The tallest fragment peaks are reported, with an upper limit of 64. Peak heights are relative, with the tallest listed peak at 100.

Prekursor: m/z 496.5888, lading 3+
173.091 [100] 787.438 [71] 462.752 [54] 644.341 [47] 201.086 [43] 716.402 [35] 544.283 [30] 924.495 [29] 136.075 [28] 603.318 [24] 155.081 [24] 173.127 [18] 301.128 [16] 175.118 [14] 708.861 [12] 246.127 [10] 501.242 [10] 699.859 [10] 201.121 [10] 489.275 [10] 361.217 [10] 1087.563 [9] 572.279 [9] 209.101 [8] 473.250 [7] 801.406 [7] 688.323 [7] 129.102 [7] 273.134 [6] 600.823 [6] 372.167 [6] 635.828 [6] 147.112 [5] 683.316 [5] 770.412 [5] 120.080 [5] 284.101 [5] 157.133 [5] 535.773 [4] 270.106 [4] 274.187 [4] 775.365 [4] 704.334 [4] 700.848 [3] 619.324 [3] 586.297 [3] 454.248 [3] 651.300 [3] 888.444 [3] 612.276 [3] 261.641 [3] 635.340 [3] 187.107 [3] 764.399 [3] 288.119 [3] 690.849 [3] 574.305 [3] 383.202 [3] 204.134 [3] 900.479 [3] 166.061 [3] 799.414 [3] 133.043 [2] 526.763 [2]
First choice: AESLYHALNQSVR [fairly confident]
Molecular formula: C64H102N20O21
Precursor mass error: -5.6 ppm
Share of listed intensity explained: 82%
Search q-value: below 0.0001
Protein match: Phosphoinositide 3-kinase adapter subunit (aap-1, G5EDP9)
Residues the ladder does not order: none
Identified fragments:
173.091 [100](a2) 787.438 [71](y7) 462.752 [54](y8++) 644.341 [47](y11++) 201.086 [43](b2) 716.402 [35](y6) 544.283 [30](y9++) 924.495 [29](y8) 136.075 [28](imm(Y)) 603.318 [24](y5) 155.081 [24](unknown) 173.127 [18](internal-SL-CO) 301.128 [16](internal-YH) 175.118 [14](y1) 708.861 [12](y12++) 246.127 [10](unknown) 501.242 [10](internal-SLYH) 699.859 [10](y12-H2O++) 201.121 [10](internal-SL) 489.275 [10](y4) 361.217 [10](y3) 1087.563 [9](y9) 572.279 [9](unknown) 209.101 [8](internal-HA) 473.250 [7](unknown) 801.406 [7](unknown) 688.323 [7](unknown) 129.102 [7](unknown) 273.134 [6](internal-YH-CO) 600.823 [6](y10++) 372.167 [6](internal-YHA) 635.828 [6](y11-NH3++) 147.112 [5](unknown) 683.316 [5](b6-H2O) 770.412 [5](y7-NH3) 120.080 [5](unknown) 284.101 [5](unknown) 157.133 [5](unknown) 535.773 [4](y9-NH3++) 270.106 [4](b3-H2O) 274.187 [4](y2) 775.365 [4](unknown) 704.334 [4](unknown) 700.848 [3](unknown) 619.324 [3](unknown) 586.297 [3](y5-NH3) 454.248 [3](unknown) 651.300 [3](unknown) 888.444 [3](unknown) 612.276 [3](unknown) 261.641 [3](unknown) 635.340 [3](y11-H2O++) 187.107 [3](internal-SV) 764.399 [3](unknown) 288.119 [3](b3) 690.849 [3](unknown) 574.305 [3](unknown) 383.202 [3](unknown) 204.134 [3](unknown) 900.479 [3](unknown) 166.061 [3](unknown) 799.414 [3](unknown) 133.043 [2](unknown) 526.763 [2](unknown)

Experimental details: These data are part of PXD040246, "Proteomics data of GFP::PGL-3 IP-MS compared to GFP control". The sample under study is from Caenorhabditis elegans. Recorded for this sample: material: embryos; treatment: heat stress (26 °C); extract: GFP-Trap immunoprecipitation. Cleavage enzyme: trypsin. The fragmentation method was HCD, and the measurements were made on Orbitrap Exploris 480.